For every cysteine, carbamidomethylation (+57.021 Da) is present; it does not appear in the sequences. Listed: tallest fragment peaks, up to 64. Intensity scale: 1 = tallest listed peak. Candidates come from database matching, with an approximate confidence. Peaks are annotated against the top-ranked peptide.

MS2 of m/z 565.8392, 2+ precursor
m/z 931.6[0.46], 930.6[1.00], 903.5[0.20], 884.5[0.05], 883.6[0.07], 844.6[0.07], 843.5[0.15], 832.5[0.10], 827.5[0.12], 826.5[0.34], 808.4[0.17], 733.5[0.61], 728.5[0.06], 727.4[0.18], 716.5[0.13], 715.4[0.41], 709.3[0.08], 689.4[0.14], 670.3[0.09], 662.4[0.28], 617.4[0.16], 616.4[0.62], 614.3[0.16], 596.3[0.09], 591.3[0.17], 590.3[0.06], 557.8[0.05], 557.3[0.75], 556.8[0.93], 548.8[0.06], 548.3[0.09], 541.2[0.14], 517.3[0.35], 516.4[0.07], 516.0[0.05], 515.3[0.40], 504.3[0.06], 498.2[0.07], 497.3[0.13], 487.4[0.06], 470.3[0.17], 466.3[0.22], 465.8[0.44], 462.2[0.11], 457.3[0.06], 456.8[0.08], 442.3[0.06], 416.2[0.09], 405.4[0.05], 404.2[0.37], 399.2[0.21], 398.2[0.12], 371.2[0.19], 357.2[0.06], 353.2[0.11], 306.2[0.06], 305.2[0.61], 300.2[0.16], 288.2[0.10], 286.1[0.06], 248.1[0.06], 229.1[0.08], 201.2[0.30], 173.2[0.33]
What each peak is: y2+ +TK 248.1; y3+ +G 305.2; y4+ +V 404.2; y5+ +L 517.3; y6+ +V 616.4; y7+ +V 715.4; y8+ +Q 843.5; y9+ +S 930.6; y9++ 465.8; b2+ +SL 201.2; b3+ +S 288.2; b4+ +Q 416.2; b5+ +V 515.3; b6+ +V 614.3; b7+ +L 727.4; b8+ +V 826.5; b9+ +G 883.6; y9-H2O++ 456.8; b4-H2O+ 398.2; b4-NH3+ 399.2; b5-H2O+ 497.3; b6-H2O+ 596.3; b7-H2O+ 709.3; b8-H2O+ 808.4; a2+ 173.2; a5+ 487.4; parent-H2O++ 556.8; y4+ isotope 405.4; y6+ isotope 617.4; y7+ isotope 716.5; b7+ isotope 728.5; b8+ isotope 827.5; y8+ isotope 844.6; y9+ isotope 931.6
Proposed peptide: SLSQVVLVGTK (99%)
Elemental formula: C50H91N13O16; Calculated mass: 1129.6707 Da; Error: -6.0 ppm; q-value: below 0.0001; Source protein: K Homology domain-containing protein (AB1Y20_015975, A0AB34K2A1); Location: 519-529; Organism: Prymnesium parvum; Residues whose order the peaks leave open: S1-L2, T10-K11

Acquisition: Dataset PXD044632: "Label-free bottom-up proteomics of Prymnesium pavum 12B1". The sample comes from Prymnesium parvum. Experimental condition: strain: 12B1; material: lyophilized cell pellet; extract: tryptic peptides (urea/SDS lysate). Protease: trypsin. MS2 spectra: CID, acquired on Orbitrap Fusion. Fragment masses are of low resolution, good to about 0.5 m/z.